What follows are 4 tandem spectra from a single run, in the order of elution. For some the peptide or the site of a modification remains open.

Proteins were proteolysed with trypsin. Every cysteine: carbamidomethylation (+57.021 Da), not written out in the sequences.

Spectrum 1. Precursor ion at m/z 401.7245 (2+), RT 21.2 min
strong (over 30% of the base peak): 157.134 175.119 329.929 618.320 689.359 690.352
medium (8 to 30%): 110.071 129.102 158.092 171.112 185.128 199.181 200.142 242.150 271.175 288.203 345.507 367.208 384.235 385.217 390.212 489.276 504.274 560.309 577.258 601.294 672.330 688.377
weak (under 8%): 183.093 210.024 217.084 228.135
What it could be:
  IANSELR [good]
Elemental formula: C33H59N11O12; Mass error: -0.0 ppm; Backbone bonds with an ion: 5 of 6
Assigned peaks: y6 (689.359); y5 (618.320); y1 (175.119); a2 (157.134); y2 (288.203); b2 (185.128); y5-NH3 (601.294); y1-NH3 (158.092); y4 (504.274); y6-NH3 (672.330); a3 (271.175)
Further peaks fit a co-eluting peptide: LGAAVGASR, charge 2, m/z 401.23; its peaks: b2 (171.112); b3 (242.150); y4 (390.212); y5 (489.276); y8 (688.377)

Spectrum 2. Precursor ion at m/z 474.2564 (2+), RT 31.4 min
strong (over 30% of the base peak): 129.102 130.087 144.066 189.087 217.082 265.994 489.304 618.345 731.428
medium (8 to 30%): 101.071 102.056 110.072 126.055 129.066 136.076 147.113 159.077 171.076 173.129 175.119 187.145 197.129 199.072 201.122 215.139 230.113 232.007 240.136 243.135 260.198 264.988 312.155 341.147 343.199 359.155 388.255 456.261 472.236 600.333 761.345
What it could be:
  DTLETQIK [firm]
Elemental formula: C40H70N10O16; Mass error: +1.2 ppm; Backbone bonds with an ion: 6 of 7
Assigned peaks: a2 (189.087); y5 (618.345); y4 (489.304); y6 (731.428); y1-NH3 (130.087); b2 (217.082); y1-H2O (129.102); y2 (260.198); int TQ (230.113); y1 (147.113); b2-H2O (199.072); int LE (243.135); y5-H2O (600.333); int TL-CO (187.145); int ETQ-H2O (341.147); imm. Q (101.071); int TL (215.139); int ETQ (359.155); int TQI (343.199); y3 (388.255); b3-H2O (312.155); int TL-H2O (197.129); imm. E (102.056)

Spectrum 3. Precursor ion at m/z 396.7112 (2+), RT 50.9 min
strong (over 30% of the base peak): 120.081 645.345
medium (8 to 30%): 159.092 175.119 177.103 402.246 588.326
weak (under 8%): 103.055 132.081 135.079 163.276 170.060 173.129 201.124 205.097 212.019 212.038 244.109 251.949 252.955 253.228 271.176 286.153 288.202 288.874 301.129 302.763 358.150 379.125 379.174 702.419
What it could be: no reliable match

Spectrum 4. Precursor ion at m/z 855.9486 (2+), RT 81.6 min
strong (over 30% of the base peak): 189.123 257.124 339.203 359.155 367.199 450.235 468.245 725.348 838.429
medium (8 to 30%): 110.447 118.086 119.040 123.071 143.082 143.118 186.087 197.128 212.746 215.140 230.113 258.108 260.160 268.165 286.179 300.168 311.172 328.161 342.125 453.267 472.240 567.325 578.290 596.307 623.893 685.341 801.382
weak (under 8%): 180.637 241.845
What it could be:
  [Gln->pyro-Glu]-QAAITQEISEIVGGAAAV [good]
Elemental formula: C74H123N19O27; Mass error: -0.5 ppm; Backbone bonds with an ion: 8 of 17
Assigned peaks: b7 (725.348); a4 (339.203); b5 (468.245); b8 (838.429); b4 (367.199); b5-H2O (450.235); int TQE (359.155); y2 (189.123); int GGAA (257.124); int AA (143.082); int ITQE (472.240); b6-H2O (578.290); y1 (118.086); int TQ (230.113); int GGA (186.087); int QE (258.108); y3 (260.160); b6 (596.307); int IT (215.140); int IT-H2O (197.128); int AIT (286.179); int AIT-H2O (268.165)